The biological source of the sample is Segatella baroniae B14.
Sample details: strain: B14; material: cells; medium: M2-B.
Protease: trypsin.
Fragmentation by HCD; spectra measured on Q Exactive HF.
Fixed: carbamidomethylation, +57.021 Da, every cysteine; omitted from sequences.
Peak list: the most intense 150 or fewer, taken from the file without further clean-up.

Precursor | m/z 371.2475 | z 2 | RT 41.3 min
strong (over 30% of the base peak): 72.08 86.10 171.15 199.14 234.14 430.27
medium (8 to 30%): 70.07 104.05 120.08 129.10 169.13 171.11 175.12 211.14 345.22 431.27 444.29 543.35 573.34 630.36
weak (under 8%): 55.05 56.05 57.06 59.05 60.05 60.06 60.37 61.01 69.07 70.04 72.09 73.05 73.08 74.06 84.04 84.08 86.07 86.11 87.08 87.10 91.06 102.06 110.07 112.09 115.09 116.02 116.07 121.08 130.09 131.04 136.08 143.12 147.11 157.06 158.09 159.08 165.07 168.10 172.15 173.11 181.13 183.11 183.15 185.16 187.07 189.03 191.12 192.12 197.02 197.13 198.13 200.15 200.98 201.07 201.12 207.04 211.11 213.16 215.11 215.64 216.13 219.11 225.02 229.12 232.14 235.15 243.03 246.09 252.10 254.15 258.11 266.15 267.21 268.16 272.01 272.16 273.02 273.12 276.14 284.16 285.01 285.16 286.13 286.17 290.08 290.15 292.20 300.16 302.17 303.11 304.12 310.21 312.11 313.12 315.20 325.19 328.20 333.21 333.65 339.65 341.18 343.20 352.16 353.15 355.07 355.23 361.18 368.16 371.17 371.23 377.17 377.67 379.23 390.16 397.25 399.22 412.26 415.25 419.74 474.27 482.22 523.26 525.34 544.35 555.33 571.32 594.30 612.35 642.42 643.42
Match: VVIPVSK
Confidence in the match: 0.99
Lower-ranked matches: n/a
Mods: none
Matched intensity: 63%
Cleavages seen: 6 of 6
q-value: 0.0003
From protein: Putative membrane protein (PBR_0437, D8DUF7)
Protein positions: 479-485
Species: Segatella baroniae
Precursor neutral mass: 740.480 Da
Interpreted peaks: 147.11 (y1), 234.14 (y2), 333.21 (y3), 430.27 (y4), 215.64 (y4^2), 543.35 (y5), 642.42 (y6), 199.14 (b2), 129.10 (y1-18), 130.09 (y1-17), 216.13 (y2-18), 315.20 (y3-18), 412.26 (y4-18), 525.34 (y5-18), 181.13 (b2-18), 171.15 (a2), 169.13 (internal PV-28), 183.15 (internal IP-28), 185.16 (internal VI-28), 197.13 (internal PV), 211.14 (internal IP), 213.16 (internal VI), 266.15 (internal PVS-18), 284.16 (internal PVS), 310.21 (internal VIP), 397.25 (internal IPVS), 60.05 (imm S), 70.07 (imm P), 72.08 (imm V), 84.08 (imm K-17), 86.10 (imm L/I), 73.08 (imm V iso1), 87.10 (imm L/I iso1), 172.15 (a2 iso1), 200.15 (b2 iso1), 235.15 (y2 iso1), 285.16 (internal PVS iso1), 431.27 (y4 iso1), 544.35 (y5 iso1), 643.42 (y6 iso1)
Probable co-eluting peptide: LGEVLGR [z=2] - 171.11 (b2), 175.12 (y1), 232.14 (y2), 300.16 (b3), 345.22 (y3), 399.22 (b4), 444.29 (y4), 573.34 (y5), 630.36 (y6)